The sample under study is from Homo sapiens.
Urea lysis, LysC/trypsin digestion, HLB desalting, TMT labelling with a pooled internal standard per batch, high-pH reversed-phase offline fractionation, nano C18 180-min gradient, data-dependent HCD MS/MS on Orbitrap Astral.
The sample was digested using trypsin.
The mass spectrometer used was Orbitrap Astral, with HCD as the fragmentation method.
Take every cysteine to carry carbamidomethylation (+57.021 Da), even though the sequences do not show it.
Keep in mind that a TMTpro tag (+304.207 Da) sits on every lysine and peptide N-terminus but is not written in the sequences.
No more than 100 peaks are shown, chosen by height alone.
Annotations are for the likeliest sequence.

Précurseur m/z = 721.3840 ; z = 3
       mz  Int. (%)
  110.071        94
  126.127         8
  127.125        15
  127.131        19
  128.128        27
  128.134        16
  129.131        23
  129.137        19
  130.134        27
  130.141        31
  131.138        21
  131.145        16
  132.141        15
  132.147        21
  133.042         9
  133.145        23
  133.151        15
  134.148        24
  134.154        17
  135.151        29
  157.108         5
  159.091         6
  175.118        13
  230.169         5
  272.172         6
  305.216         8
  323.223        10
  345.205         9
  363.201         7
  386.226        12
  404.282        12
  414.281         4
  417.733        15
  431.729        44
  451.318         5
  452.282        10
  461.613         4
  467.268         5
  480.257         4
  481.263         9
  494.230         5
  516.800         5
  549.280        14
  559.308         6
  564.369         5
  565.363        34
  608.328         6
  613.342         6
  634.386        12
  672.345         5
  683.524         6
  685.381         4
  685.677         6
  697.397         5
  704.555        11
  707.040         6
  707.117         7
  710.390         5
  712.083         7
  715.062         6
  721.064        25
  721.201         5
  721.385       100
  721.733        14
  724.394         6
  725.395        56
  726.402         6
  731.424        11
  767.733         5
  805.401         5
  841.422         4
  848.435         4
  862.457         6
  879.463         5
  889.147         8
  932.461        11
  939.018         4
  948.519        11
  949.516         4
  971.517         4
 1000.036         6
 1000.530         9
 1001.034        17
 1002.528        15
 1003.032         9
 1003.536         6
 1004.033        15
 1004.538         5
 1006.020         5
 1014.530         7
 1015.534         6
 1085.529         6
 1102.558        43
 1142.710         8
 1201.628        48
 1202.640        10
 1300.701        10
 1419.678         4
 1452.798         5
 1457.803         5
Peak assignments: Imm-H (110.071), reporter ion (126.127), reporter ion (127.125), reporter ion (127.131), reporter ion (128.128), reporter ion (128.134), reporter ion (129.131), reporter ion (129.137), reporter ion (130.134), reporter ion (130.141), reporter ion (131.138), reporter ion (131.145), reporter ion (132.141), reporter ion (132.147), Imm-C(cam) (133.042), reporter ion (133.145), reporter ion (133.151), reporter ion (134.148), reporter ion (134.154), reporter ion (135.151), y1-H2O (157.108), y1 (175.118), cleaved tag (305.216), b4 2+ (431.729), b1 (452.282), b5 2+ (481.263), internal-QHID (494.230), b7 2+ (559.308), b2 (565.363), a3 (697.397), y12-H2O 2+ (710.390), precursor 3+ (721.385), b3 (725.395), b3 iso1 (726.402), b4 (862.457), y7 (932.461), y9-NH3 (1085.529), y9 (1102.558), y10 (1201.628), y10 iso1 (1202.640), y11 (1300.701)
Top hit: FICHVVGITYQHIDR, 99%
Modifications: only the fixed ones
Chemical formula: C92[13C]7H153N25[15N]2O25S
Theoretical neutral mass: 2161.1427 Da
Explained intensity: 67%
Cleavages seen: 9 of 14
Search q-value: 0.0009
From protein: Eukaryotic translation initiation factor 3 subunit K (EIF3K, Q9UBQ5)
Position in protein: 141-155
Neutral mass: 2161.130 Da